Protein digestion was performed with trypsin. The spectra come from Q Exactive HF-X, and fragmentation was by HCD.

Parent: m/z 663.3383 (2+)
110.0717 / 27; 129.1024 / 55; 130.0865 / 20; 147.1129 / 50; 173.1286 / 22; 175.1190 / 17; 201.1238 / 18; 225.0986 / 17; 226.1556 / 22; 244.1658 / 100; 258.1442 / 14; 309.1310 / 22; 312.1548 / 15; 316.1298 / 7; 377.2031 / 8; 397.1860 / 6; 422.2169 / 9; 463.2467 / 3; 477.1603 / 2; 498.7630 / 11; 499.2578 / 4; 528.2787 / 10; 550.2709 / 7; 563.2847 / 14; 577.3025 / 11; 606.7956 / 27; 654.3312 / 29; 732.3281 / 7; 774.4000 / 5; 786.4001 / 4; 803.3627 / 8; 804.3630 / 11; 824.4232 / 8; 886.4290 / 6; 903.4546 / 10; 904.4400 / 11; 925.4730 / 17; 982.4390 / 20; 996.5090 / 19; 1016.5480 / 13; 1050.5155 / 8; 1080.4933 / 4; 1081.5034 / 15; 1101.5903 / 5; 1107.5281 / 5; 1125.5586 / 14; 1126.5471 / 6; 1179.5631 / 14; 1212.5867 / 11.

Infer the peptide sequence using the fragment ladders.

Precursor m/z 663.3383, charge 2+, neutral mass 1324.662 Da.

y series from the C-terminal end, starting value H2O + H+ (19.018):
y1 147.1129: +128.0951 = K
y3 377.2031: +230.0902 = tentatively E + T, or M + V, order unknown
y? 824.4232: +447.2201 = a gap that this step does not resolve
y? 925.4730: +101.0498 = T
y? 996.5090: +71.0360 = A
y? 1125.5586: +129.0496 = E
y? 1212.5867: +87.0281 = S
From: last y ion; to: whole peptide (MH+); difference: 113.08 = L/I

For the b series, read from the N-terminus and start from a proton (1.007):
b2 201.1238: +200.1165 = tentatively L/I + S, or T + V, order unknown
b? 786.4001: +585.2763 = a gap that this step does not resolve
b? 1050.5155: +264.1154 = tentatively T + Y, order unknown
b? 1179.5631: +129.0476 = E
Last b -> MH+ - H2O (whole peptide): 128.10 = K

From b 786.4001, y 824.4232 and the neutral mass: 284.15 = tentatively F + H, or Q + R, order unknown
From b 786.4001, y 377.2031 and the neutral mass: 163.07 = Y
From b 1050.5155, y 377.2031 and the neutral mass: 101.04 = T

So far the sequence reads LSEAT<gap 284.15>YTEK, with masses in place of the unread parts. Any L could be I.

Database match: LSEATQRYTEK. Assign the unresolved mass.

- QR: calculated 284.160, observed 284.15
Its calculated mass is 1324.662 Da, and the precursor gives 1324.662.

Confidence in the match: 99%
Interpreted peaks:
129.10	y1-H2O
130.09	y1-NH3
147.11	y1
173.13	a2
201.12	b2
258.14	y2-H2O
312.15	b3-H2O
377.20	y3
463.25	y7^2
498.76	y8^2
563.28	y9^2
606.80	y10^2
654.33	prec-H2O^2
786.40	b7
824.42	y6
925.47	y7
996.51	y8
1050.52	b9
1107.53	y9-H2O
1125.56	y9
1179.56	b10
1212.59	y10